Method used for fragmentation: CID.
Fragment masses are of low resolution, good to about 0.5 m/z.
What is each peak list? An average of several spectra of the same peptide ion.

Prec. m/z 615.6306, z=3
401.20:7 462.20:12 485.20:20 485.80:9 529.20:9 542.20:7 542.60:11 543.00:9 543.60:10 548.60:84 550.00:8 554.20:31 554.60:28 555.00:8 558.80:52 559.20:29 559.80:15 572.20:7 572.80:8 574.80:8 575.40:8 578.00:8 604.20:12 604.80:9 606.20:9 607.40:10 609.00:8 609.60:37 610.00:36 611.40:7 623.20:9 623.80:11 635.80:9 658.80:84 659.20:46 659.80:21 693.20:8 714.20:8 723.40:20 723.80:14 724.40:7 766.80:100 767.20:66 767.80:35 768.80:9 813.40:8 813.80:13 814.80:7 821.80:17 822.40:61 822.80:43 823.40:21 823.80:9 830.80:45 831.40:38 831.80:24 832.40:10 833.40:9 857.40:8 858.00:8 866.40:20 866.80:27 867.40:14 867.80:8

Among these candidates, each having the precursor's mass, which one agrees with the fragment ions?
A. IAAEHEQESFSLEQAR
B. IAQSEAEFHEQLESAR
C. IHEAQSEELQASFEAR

The answer is B. The matched b and y ions number 3 for A, 14 for B and 2 for C.

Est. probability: 0.99
Peak annotations:
y(13)++ 766.80
y(11)++ 658.80
y(9)++ 558.80
y(14)++ 830.80
precursor-H2O+++ 609.60
y(15)++ 866.40
y(8)++ 485.20
y(12)++ 723.40
y(4) 462.20
b(5) 529.20
y(10)++ 623.20
b(11)++ 635.80
y(5) 575.40
y(15)+++ 578.00